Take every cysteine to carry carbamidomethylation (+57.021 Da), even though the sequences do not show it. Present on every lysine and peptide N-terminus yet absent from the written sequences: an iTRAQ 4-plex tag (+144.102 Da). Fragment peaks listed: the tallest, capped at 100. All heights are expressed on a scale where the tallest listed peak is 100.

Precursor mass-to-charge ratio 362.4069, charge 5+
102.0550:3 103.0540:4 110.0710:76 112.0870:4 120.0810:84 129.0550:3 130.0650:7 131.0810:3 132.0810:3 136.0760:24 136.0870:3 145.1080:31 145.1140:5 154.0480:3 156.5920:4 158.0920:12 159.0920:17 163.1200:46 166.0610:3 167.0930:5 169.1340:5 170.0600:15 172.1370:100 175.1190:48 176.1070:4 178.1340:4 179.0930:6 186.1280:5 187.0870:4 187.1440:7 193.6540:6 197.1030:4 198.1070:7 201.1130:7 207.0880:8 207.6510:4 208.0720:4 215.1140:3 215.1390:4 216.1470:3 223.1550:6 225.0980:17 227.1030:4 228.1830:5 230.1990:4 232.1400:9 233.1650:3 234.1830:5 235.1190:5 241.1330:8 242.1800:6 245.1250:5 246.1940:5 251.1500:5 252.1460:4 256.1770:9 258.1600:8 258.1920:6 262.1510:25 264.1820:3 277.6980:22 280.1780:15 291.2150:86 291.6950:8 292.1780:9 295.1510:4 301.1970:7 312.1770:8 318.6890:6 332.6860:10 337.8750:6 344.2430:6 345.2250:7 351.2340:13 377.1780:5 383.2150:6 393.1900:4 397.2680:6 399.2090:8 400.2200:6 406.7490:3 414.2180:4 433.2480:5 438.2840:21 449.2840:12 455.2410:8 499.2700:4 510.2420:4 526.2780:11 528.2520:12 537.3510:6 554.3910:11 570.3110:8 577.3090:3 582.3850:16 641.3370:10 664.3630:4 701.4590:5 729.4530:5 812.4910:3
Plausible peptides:
* RLPAFTLSHLESHR (99%)
Precursor mass error: +0.3 ppm
Source protein: BOS complex subunit NCLN (Ncln, Q8VCM8)
Protein's organism: Mus musculus
Measured neutral mass: 1806.998 Da
Order not shown by the fragments: R1-L2, T6-H9
Identified fragments:
imm. E	102.0550
imm. H	110.0710
imm. R-NH3	112.0870
imm. F	120.0810
intact tag	145.1080
y2++	156.5920
y1-NH3	158.0920
y1	175.1190
b2++	207.6510
b3++	256.1770
b4++	291.6950
y2-NH3	295.1510
y2	312.1770
b2-NH3	397.2680
y3	399.2090
b6-H2O++	406.7490
y4-H2O	510.2420
y4	528.2520
a4	554.3910
b4	582.3850
y5	641.3370
a5	701.4590
b5	729.4530
b6-H2O	812.4910

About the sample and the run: The sample was obtained from Mus musculus. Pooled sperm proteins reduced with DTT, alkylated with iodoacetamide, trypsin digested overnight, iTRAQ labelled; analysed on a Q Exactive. Sample details: material: sperm; itraq mix: Cmtm4 knockout and wild type. The proteins had been digested by trypsin. The instrument was Q Exactive.